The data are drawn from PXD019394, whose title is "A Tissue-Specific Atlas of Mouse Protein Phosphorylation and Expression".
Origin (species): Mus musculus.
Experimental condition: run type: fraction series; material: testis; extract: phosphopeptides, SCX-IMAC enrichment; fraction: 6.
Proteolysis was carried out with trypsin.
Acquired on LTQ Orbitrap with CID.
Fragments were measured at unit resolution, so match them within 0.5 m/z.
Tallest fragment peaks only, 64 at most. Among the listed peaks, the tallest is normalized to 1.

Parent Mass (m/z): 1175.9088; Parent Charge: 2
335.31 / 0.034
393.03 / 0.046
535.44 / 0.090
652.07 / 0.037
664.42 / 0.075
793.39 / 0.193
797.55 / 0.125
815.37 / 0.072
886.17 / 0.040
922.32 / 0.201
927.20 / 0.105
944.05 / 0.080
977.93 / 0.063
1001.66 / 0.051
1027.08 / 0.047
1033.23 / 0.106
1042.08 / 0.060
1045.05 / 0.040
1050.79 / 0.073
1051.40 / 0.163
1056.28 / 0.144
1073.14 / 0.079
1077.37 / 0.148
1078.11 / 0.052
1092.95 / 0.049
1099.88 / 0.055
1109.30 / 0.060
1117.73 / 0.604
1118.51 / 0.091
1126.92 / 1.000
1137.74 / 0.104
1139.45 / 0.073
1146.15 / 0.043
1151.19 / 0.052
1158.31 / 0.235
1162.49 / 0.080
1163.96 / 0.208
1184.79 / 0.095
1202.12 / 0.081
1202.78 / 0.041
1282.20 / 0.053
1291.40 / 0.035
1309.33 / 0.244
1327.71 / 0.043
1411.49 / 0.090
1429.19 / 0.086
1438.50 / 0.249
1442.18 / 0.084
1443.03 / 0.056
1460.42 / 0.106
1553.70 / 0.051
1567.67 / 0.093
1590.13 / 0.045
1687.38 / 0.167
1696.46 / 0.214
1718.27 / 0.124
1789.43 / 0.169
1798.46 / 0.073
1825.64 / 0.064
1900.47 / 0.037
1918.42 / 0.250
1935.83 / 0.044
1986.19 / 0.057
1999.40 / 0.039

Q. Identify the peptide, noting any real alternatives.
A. S(ph)DNEEEEEEEEEEEAESTK
Probability correct: 0.99
Could also be: none close

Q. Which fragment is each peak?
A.
335.31: y3
535.44: y5
664.42: y6
793.39: y7
815.37: b7-H3PO4
922.32: y8
944.05: b8-H3PO4
977.93: y16^2
1033.23: y9-H2O
1042.08: b8
1051.40: y9
1073.14: b9-H3PO4
1126.92: parent-H3PO4^2
1162.49: y10-H2O
1202.12: b10-H3PO4
1282.20: b10-H2O
1291.40: y11-H2O
1309.33: y11
1411.49: b11-H2O
1429.19: b11
1438.50: y12
1460.42: b12-H3PO4
1567.67: y13
1687.38: b13
1696.46: y14
1718.27: b14-H3PO4
1789.43: b15-H3PO4
1798.46: b14-H2O
1825.64: y15
1918.42: b16-H3PO4
1999.40: b16-NH3

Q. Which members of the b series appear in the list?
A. b8, b11 and b13.

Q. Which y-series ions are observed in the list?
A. y3, y5, y6, y7, y8, y9, y11, y12, y13, y14, y15 and y16.

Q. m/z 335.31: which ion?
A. m/z 335.31: y3, the last 3 residues (STK), charge 1+.